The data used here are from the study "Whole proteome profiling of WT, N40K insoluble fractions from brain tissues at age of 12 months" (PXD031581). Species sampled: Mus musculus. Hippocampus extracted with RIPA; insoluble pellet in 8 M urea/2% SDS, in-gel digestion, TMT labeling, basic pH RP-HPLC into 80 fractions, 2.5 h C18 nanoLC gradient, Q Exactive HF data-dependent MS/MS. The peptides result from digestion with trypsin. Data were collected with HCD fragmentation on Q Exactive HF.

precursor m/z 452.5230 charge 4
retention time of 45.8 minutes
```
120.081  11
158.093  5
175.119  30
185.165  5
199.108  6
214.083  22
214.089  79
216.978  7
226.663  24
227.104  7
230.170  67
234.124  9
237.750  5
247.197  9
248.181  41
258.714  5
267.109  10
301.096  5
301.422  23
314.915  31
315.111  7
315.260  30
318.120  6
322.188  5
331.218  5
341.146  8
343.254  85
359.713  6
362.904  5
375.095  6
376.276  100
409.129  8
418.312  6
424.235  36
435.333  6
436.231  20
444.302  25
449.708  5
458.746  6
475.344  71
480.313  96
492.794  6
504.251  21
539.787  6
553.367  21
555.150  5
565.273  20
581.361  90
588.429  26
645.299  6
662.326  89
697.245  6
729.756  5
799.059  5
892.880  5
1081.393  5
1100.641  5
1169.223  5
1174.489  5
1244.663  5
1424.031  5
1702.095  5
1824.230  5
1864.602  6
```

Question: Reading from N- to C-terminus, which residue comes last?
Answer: That is lysine (K).

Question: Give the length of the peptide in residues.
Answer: 11 amino acid residues.

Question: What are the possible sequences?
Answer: [+229.1629]-TLHHEC[+57.0215]VILVK[+229.1629]
How sure: confident

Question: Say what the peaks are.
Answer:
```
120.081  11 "n/a"
158.093  5 "n/a"
175.119  30 "n/a"
185.165  5 "n/a"
199.108  6 "n/a"
214.083  22 "n/a"
214.089  79 "n/a"
216.978  7 "n/a"
226.663  24 "n/a"
227.104  7 "n/a"
230.170  67 "tag ion"
234.124  9 "n/a"
237.750  5 "n/a"
247.197  9 "n/a"
248.181  41 "n/a"
258.714  5 "n/a"
267.109  10 "n/a"
301.096  5 "n/a"
301.422  23 "n/a"
314.915  31 "n/a"
315.111  7 "n/a"
315.260  30 "n/a"
318.120  6 "n/a"
322.188  5 "n/a"
331.218  5 "b1"
341.146  8 "n/a"
343.254  85 "n/a"
359.713  6 "b4++"
362.904  5 "n/a"
375.095  6 "n/a"
376.276  100 "y1"
409.129  8 "n/a"
418.312  6 "n/a"
424.235  36 "b5++"
435.333  6 "n/a"
436.231  20 "n/a"
444.302  25 "b2"
449.708  5 "n/a"
458.746  6 "n/a"
475.344  71 "y2"
480.313  96 "n/a"
492.794  6 "n/a"
504.251  21 "b6++"
539.787  6 "n/a"
553.367  21 "a3"
555.150  5 "n/a"
565.273  20 "n/a"
581.361  90 "b3"
588.429  26 "y3"
645.299  6 "n/a"
662.326  89 "n/a"
697.245  6 "n/a"
729.756  5 "n/a"
799.059  5 "n/a"
892.880  5 "n/a"
1081.393  5 "n/a"
1100.641  5 "n/a"
1169.223  5 "n/a"
1174.489  5 "n/a"
1244.663  5 "n/a"
1424.031  5 "n/a"
1702.095  5 "n/a"
1824.230  5 "n/a"
1864.602  6 "n/a"
```

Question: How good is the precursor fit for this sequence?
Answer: theoretical_mz=452.5221; error=+2.1 ppm.

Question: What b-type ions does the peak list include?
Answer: b1, b2, b3, b4, b5 and b6.

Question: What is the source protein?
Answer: ADP-sugar pyrophosphatase (Nudt5, Q9JKX6), residues 70 to 80.